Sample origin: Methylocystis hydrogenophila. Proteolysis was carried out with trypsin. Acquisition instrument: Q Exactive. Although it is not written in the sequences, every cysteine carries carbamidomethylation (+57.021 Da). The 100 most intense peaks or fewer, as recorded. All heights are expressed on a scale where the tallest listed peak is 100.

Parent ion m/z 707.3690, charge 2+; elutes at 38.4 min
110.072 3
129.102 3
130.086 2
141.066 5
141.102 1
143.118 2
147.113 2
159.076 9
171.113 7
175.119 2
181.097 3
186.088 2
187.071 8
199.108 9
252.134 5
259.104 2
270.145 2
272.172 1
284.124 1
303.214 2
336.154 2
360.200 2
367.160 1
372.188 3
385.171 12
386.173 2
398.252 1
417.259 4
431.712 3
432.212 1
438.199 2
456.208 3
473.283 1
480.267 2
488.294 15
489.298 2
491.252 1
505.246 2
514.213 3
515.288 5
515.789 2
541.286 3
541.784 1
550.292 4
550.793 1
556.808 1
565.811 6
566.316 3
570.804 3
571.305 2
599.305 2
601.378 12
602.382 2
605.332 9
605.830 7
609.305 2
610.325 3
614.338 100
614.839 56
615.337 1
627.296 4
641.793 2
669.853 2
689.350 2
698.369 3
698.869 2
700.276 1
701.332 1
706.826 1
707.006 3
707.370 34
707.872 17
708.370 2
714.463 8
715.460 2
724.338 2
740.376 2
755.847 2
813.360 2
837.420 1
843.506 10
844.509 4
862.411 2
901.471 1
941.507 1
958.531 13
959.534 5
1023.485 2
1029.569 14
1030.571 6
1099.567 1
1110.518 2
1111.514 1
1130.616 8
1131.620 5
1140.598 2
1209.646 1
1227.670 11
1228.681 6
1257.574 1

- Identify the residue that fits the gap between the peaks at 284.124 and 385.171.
  A gap of 101.047 fits threonine (T), residue mass 101.048.

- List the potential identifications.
  GEPTADELIANRK
Certainty: 0.99

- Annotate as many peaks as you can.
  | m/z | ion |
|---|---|
| 147.11 | y1 |
| 303.21 | y2 |
| 417.26 | y3 |
| 488.29 | y4 |
| 601.38 | y5 |
| 714.46 | y6 |
| 843.51 | y7 |
| 958.53 | y8 |
| 1029.57 | y9 |
| 515.29 | y9++ |
| 1130.62 | y10 |
| 565.81 | y10++ |
| 1227.67 | y11 |
| 614.34 | y11++ |
| 187.07 | b2 |
| 284.12 | b3 |
| 385.17 | b4 |
| 456.21 | b5 |
| 700.28 | b7 |
| 813.36 | b8 |
| 129.10 | y1-H2O |
| 130.09 | y1-NH3 |
| 941.51 | y8-NH3 |
| 556.81 | y10-H2O++ |
| 605.33 | y11-H2O++ |
| 669.85 | y12-H2O++ |
| 367.16 | b4-H2O |
| 438.20 | b5-H2O |
| 159.08 | a2 |
| 698.37 | precursor-H2O++ |
| 707.37 | precursor++ |
| 171.11 | int(PT-CO) |
| 181.10 | int(PT-H2O) |
| 186.09 | int(AN) |
| 199.11 | int(PT) |
| 252.13 | int(PTA-H2O) |
| 270.15 | int(PTA) |
| 514.21 | int(PTADE) |
| 627.30 | int(PTADEL) |
| 386.17 | b4 iso1 |
| 489.30 | y4 iso1 |
| 515.79 | y9++ iso1 |
| 566.32 | y10++ iso1 |
| 602.38 | y5 iso1 |
| 605.83 | y11-H2O++ iso1 |
| 614.84 | y11++ iso1 |
| 615.34 | y11++ iso2 |
| 698.87 | precursor-H2O++ iso1 |
| 707.87 | precursor++ iso1 |
| 708.37 | precursor++ iso2 |
| 715.46 | y6 iso1 |
| 844.51 | y7 iso1 |
| 959.53 | y8 iso1 |
| 1030.57 | y9 iso1 |
| 1131.62 | y10 iso1 |
| 1228.68 | y11 iso1 |

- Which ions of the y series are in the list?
  y1, y2, y3, y4, y5, y6, y7, y8, y9, y10 and y11.

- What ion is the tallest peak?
  mz=614.338; ion=y11++; description=the last 11 residues (PTADELIANRK), charge 2+